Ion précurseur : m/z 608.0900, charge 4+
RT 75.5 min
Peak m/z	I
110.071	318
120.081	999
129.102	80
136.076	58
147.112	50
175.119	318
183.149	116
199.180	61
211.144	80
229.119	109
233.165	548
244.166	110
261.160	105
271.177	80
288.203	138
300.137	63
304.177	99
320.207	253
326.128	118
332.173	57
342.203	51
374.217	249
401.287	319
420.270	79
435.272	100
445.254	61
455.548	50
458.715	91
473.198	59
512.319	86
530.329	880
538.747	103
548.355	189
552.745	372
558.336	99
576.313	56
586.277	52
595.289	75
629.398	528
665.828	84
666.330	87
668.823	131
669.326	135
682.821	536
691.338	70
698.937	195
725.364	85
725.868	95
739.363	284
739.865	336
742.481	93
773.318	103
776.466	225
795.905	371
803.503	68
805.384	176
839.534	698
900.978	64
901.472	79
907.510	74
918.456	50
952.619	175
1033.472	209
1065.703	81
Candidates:
1. FIGMHFWNPPHIIPLVELIR (prob. 99%)
Modified residues: none; Molecular formula: C119H177N29O24S; Calculated mass: 2428.3242 Da; Precursor error: +2.8 ppm; Backbone bonds with an ion: 12 of 19
Ions assigned:
mz,ion
110.071,Imm-H
120.081,Imm-F
175.119,y1
183.149,internal IP-CO
211.144,internal IP
229.119,internal VE
233.165,a2
261.160,b2
271.177,y2-NH3
288.203,y2
326.128,internal GMH
332.173,internal PPH
342.203,internal LVE
401.287,y3
420.270,y7 2+
445.254,internal PPHI
455.548,b11 3+
473.198,internal GMHF
512.319,y4-H2O
530.329,y4
558.336,internal PPHII
586.277,b5
629.398,y5
682.821,b11 2+
698.937,y12 2+
739.363,b12 2+
739.865,b12 2+ isotope
742.481,y6
795.905,b13 2+
839.534,y7
900.978,b15 2+
901.472,b15 2+ isotope
952.619,y8
1033.472,b8
1065.703,y9
Likely interfering peptide: HAILIIDMLNDFANPK [z=3] - y1 147.112, y2 244.166, b4 435.272, b5 548.355, y5 576.313, y6 691.338, b7 776.466, y7 805.384, b8 907.510

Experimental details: Protease used: trypsin. Acquired on Orbitrap Exploris 480 with HCD.